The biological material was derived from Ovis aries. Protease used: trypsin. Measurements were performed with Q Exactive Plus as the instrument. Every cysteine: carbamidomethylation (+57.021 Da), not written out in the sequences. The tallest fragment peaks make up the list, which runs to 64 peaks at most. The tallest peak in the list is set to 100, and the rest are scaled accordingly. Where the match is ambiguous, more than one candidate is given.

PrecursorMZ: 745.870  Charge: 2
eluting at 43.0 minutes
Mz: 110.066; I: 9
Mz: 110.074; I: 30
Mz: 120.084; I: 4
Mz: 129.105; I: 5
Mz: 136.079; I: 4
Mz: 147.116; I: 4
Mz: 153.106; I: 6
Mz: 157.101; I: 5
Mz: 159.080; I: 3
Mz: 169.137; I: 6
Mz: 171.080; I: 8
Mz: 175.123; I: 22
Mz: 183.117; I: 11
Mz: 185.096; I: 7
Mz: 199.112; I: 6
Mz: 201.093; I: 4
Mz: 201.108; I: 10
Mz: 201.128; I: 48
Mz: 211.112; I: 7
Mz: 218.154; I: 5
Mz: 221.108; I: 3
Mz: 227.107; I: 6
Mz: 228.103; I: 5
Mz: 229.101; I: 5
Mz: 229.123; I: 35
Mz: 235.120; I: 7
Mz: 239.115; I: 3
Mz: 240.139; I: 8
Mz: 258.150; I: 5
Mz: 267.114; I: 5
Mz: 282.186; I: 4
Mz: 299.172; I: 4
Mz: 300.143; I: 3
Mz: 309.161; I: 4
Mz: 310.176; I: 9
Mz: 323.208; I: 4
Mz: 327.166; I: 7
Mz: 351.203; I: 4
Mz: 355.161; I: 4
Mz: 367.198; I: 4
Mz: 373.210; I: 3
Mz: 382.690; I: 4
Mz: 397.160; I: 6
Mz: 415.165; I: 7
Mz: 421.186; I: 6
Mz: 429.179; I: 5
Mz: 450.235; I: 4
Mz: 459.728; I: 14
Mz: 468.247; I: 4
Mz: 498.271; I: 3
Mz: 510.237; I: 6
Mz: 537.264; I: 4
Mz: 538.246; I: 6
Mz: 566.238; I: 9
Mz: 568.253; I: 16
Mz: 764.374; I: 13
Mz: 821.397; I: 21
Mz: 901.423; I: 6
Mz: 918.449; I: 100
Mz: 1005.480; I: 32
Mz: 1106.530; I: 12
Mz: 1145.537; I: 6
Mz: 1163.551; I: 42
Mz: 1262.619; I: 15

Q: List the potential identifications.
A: EVVGTSPGPVFMDR (prob. 99%)

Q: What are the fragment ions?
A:
| m/z | ion |
|---|---|
| 310.176 | b3-H2O |
| 351.203 | internal PGPV |
| 367.198 | b4-H2O |
| 421.186 | y3 |
| 459.728 | y8++ |
| 468.247 | b5-H2O |
| 498.271 | internal PGPVF |
| 568.253 | y4 |
| 764.374 | y6 |
| 821.397 | y7 |
| 901.423 | y8-NH3 |
| 918.449 | y8 |
| 1005.480 | y9 |
| 1106.530 | y10 |
| 1145.537 | y11-H2O |
| 1163.551 | y11 |
| 1262.619 | y12 |

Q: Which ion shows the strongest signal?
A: m/z 918.449 is identified as y8, representing the last 8 residues (PGPVFMDR), charge 1+.

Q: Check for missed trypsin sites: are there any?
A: None.

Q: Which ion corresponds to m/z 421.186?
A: The signal at m/z 421.186 is annotated y3: the last 3 residues (MDR), charge 1+.